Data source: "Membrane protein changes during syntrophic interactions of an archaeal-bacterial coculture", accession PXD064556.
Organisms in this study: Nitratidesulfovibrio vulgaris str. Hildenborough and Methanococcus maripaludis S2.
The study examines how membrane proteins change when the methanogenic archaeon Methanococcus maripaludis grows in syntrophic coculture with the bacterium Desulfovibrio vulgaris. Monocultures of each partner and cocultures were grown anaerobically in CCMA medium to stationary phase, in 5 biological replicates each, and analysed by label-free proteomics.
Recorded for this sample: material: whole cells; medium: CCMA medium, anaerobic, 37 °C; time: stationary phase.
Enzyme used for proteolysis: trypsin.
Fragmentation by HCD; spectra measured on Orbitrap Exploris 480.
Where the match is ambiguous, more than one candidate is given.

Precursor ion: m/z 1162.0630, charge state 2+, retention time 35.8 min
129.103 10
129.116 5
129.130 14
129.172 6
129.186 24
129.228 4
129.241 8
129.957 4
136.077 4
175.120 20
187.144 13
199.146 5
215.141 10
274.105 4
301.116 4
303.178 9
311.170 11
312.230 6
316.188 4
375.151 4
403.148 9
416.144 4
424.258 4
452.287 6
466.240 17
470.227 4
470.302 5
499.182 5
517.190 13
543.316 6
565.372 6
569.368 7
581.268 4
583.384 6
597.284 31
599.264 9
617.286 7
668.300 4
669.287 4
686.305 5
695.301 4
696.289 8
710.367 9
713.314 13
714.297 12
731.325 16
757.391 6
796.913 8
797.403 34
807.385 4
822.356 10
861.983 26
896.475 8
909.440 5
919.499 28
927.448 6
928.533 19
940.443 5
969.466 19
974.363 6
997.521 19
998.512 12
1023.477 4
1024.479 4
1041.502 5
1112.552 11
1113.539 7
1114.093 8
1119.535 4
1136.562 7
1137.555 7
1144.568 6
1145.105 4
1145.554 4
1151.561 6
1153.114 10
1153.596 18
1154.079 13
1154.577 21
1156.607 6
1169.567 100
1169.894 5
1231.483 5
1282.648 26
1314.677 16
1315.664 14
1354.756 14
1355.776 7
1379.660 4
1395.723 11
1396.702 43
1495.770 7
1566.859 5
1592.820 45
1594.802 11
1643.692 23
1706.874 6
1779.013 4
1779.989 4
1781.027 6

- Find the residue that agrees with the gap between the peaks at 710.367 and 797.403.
  That is a gap of 87.036, so it matches serine (S) (residue mass 87.032).

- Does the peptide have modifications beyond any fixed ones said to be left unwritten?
  No, none to report.

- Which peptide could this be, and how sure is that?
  {"TITDGENPVNIGDTVSIMYQR": "high"}

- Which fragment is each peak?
  129.116  R immonium
136.077  Y immonium
175.120  y(1)
187.144  a(2)
215.141  b(2)
274.105  int TDG
301.116  int GEN
303.178  y(2)
316.188  b(3)
403.148  int TDGE
416.144  int DGEN
424.258  int PVNI
466.240  y(3)
470.227  b(5)-H2O
597.284  y(4)
599.264  b(6)-H2O
617.286  b(6)
710.367  y(5)
713.314  b(7)-H2O
714.297  b(7)-NH3
731.325  b(7)
796.913  y(14)++
797.403  y(6)
896.475  y(7)
909.440  b(9)-H2O
927.448  b(9)
997.521  y(8)
1023.477  b(10)-H2O
1024.479  b(10)-NH3
1041.502  b(10)
1112.552  y(9)
1136.562  b(11)-H2O
1137.555  b(11)-NH3
1151.561  y(10)-H2O
1154.577  b(11)
1169.567  y(10)
1282.648  y(11)
1379.660  y(12)-NH3
1396.702  y(12)
1495.770  y(13)
1592.820  y(14)
1706.874  y(15)
Looks chimeric with: SVLADDRPDVVIDVVNAGALER, charge 2, m/z 1162.13; its peaks: b(7) 757.391, y(9) 928.533, b(9) 969.466, b(13) 1395.723, y(15) 1566.859